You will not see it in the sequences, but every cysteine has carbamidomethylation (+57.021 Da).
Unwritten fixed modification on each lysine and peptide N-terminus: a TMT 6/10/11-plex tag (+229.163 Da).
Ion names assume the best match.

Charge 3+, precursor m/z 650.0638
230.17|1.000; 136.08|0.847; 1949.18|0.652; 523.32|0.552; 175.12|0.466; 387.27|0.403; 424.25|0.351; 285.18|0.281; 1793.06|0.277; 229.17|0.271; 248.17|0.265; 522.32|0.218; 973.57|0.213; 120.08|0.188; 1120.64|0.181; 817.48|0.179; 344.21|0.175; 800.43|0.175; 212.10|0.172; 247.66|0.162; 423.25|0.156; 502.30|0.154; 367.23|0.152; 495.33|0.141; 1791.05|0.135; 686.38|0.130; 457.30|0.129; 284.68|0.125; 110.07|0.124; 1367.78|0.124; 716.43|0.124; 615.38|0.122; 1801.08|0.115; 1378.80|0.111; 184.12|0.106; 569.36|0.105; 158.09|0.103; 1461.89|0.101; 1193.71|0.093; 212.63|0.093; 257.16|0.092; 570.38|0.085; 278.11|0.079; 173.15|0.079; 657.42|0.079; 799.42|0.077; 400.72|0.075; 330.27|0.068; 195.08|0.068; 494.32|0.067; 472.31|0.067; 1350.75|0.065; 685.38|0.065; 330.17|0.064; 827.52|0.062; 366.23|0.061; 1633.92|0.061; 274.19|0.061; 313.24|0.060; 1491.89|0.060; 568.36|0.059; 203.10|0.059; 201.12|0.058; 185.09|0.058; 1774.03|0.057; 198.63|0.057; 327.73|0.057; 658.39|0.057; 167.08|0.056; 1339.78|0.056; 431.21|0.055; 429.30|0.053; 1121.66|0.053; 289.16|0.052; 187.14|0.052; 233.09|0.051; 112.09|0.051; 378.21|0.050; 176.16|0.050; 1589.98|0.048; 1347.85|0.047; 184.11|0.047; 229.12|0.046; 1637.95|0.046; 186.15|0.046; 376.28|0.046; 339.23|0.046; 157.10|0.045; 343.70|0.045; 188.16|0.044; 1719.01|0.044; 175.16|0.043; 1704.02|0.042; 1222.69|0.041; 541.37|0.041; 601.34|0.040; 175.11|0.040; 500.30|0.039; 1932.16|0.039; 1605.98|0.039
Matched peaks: y1 at 175.12; y3 at 289.16; y6 at 601.34; y8 at 1121.66; y11 at 1378.80; y12 at 1491.89; b1 at 344.21; b2 at 457.30; b3 at 570.38; b4 at 657.42; b6 at 827.52; b8 at 1347.85; b9 at 1461.89; y1-NH3 at 158.09; a2 at 429.30; immonium R-NH3 at 112.09; immonium Y at 136.08; cleaved tag at 230.17
Ranking:
1. NLLSVAYKNVVGGR (confident)
Modifications: only the fixed ones; Theoretical neutral mass: 1947.1671 Da; Mass error: +1.3 ppm; Protein match: 14-3-3 protein theta (YWHAQ, P27348); Residues whose order the peaks leave open: V5-A6, Y7-K8

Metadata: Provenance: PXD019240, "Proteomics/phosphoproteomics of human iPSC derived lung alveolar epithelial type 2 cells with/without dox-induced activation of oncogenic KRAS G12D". Taxonomy: Homo sapiens. The sample: strain: iPSC line with NKX2-1 GFP and SFTPC tdTomato reporters; material: iPSC-derived alveolar epithelial type 2 cells; genotype: doxycycline-inducible KRAS G12D in AAVS1; extract: whole proteome; tmt mix: doxycycline vs vehicle. The peptides result from digestion with trypsin. Data were collected on Q Exactive HF-X. Fragment m/z values are singly charged equivalents where a charge could be assigned, and as recorded otherwise.